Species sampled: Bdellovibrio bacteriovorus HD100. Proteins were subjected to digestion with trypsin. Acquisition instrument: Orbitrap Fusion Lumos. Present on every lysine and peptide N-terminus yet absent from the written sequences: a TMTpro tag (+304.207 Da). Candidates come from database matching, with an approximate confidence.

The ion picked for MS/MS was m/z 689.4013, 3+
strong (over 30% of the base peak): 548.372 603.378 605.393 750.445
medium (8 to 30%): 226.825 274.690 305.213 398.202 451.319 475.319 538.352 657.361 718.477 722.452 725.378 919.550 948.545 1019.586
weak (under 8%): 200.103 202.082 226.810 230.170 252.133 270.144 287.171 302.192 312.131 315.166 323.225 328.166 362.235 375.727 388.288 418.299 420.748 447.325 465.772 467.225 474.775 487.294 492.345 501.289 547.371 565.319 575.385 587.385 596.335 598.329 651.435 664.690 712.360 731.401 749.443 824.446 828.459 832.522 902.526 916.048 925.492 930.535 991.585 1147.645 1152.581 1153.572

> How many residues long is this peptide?
It has 14 residues.

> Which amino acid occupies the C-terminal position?
Lysine, symbol K.

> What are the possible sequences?
GLQFPTAQSNLGPK - 99%

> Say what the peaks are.
451.319 (y(1)) | 548.372 (y(2)) | 274.690 (y(2)^2) | 605.393 (y(3)) | 718.477 (y(4)) | 832.522 (y(5)) | 919.550 (y(6)) | 362.235 (b(1)) | 475.319 (b(2)) | 603.378 (b(3)) | 750.445 (b(4)) | 948.545 (b(6)) | 1019.586 (b(7)) | 1147.645 (b(8)) | 587.385 (y(3)-18) | 902.526 (y(6)-17) | 930.535 (b(6)-18) | 447.325 (a(2)) | 575.385 (a(3)) | 722.452 (a(4)) | 991.585 (a(7)) | 200.103 (AQ internal) | 202.082 (SN internal) | 252.133 (PTA-18 internal) | 270.144 (PTA internal) | 315.166 (SNL internal) | 398.202 (PTAQ internal) | 305.213 (whole tag)

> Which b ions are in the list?
b1, b2, b3, b4, b6, b7 and b8.

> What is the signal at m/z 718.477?
The peak at m/z 718.477 is assigned to y(4), which represents the last 4 residues (LGPK), charge 1+.

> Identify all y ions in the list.
y1, y2, y3, y4, y5 and y6.

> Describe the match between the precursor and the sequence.
With a calculated m/z of 689.4012, the error comes to +0.2 ppm.